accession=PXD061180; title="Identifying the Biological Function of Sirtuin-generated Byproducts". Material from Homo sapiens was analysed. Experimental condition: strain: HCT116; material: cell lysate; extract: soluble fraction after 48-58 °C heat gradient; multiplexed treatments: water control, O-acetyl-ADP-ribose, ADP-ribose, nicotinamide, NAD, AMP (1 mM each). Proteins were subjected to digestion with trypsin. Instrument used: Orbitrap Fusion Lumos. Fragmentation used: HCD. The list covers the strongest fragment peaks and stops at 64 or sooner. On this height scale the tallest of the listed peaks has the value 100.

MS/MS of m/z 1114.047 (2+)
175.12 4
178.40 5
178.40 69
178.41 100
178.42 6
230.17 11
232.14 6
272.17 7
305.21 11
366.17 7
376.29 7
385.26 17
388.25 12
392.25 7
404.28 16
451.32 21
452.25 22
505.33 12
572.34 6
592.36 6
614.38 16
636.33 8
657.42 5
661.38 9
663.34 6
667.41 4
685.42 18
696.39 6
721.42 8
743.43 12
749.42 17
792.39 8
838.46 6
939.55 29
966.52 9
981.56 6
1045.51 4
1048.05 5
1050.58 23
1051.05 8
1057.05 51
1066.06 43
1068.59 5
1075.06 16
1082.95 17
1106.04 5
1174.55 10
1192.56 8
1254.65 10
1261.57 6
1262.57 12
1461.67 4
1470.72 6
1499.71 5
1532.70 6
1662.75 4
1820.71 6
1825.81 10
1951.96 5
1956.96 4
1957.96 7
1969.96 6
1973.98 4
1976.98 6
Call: [+304.2071]-VYEAAQPEQDEYDIPR (confidence 90%)
Formula: C92[13C]7H148N22[15N]2O34
Share of listed intensity explained: 15%
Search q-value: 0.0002
Organism: Homo sapiens
Neutral mass: 2226.079 Da
Interpreted peaks:
175.12,y1 +R
272.17,y2 +P
385.26,y3 +I
792.39,y6 +EYD
1261.57,y10
404.28,b1 +[+304.2071]-V
696.39,b3 +YE
838.46,b5 +AA
966.52,b6 +Q
749.42,b4-H2O
1825.81,b13-NH3
376.29,a1
305.21,whole tag